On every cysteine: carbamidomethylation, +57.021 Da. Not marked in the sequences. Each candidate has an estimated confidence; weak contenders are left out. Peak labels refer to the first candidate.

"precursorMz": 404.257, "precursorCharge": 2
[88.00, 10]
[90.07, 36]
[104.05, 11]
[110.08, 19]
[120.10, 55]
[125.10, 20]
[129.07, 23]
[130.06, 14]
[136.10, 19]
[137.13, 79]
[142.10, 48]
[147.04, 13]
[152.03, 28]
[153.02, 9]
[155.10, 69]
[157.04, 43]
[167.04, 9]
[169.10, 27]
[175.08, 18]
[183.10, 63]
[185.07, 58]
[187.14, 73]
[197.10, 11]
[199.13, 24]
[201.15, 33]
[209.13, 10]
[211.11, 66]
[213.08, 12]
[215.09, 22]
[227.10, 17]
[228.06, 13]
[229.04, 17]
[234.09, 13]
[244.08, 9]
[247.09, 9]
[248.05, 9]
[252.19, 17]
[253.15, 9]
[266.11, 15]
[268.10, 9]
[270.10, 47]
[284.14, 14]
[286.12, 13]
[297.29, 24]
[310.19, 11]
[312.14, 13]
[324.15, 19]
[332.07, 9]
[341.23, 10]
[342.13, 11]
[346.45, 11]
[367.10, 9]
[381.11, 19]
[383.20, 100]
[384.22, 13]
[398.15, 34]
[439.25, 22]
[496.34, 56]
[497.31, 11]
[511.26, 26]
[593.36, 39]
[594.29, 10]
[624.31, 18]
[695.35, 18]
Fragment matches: 137.13 y1-H2O; 155.10 y1; 187.14 a2; 197.10 b2-H2O; 215.09 b2; 270.10 y2; 284.14 a3; 297.29 y5++; 312.14 b3; 383.20 y3; 384.22 y3 isotope; 496.34 y4; 497.31 y4 isotope; 593.36 y5; 594.29 y5 isotope
Best hit: LTPLLDK(+8) [99%]
Modifications: a heavy SILAC label on K7
Chemical formula: C31[13C]6H66N6[15N]2O11
Explained intensity: 36%
Precursor neutral mass: 806.499 Da

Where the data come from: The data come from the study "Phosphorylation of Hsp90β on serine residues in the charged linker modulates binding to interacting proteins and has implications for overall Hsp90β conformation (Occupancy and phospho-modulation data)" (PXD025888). Organism: Homo sapiens. Spectra from Orbitrap Fusion. MS2 resolution: low (0.5 m/z tolerance).